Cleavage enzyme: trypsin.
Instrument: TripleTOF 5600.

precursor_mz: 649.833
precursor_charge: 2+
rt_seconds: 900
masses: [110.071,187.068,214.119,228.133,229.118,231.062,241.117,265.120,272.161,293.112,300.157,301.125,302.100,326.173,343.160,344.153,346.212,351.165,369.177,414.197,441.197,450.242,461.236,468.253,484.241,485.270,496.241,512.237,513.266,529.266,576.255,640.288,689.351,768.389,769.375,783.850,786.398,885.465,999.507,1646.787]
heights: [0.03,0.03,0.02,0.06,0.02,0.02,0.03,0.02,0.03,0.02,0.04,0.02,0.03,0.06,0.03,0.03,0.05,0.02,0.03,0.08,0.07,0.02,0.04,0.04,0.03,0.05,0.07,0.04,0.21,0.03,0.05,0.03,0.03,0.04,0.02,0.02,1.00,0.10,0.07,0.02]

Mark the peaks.
786.398 (y7) | 513.266 (b5) | 885.465 (y8) | 414.197 (b4) | 999.507 (y9) | 496.241 (b5-NH3) | 441.197 (int PLDD) | 228.133 (int LN) | 326.173 (int PLD) | 576.255 (y5) | 485.270 (a5) | 346.212 (y3) | 461.236 (y4) | 300.157 (b3) | 512.237 (int PLDDA) | 768.389 (y7-H2O) | 640.288 (int PLDDAQ) | 343.160 (int DLN) | 689.351 (y6) | 272.161 (a3) | 187.068 (b2) | 769.375 (y7-NH3) | 231.062 (int DD) | 229.118 (int DL) | 214.119 (int NV)

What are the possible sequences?
1. ADLNVPLDDAQK (confidence 0.99)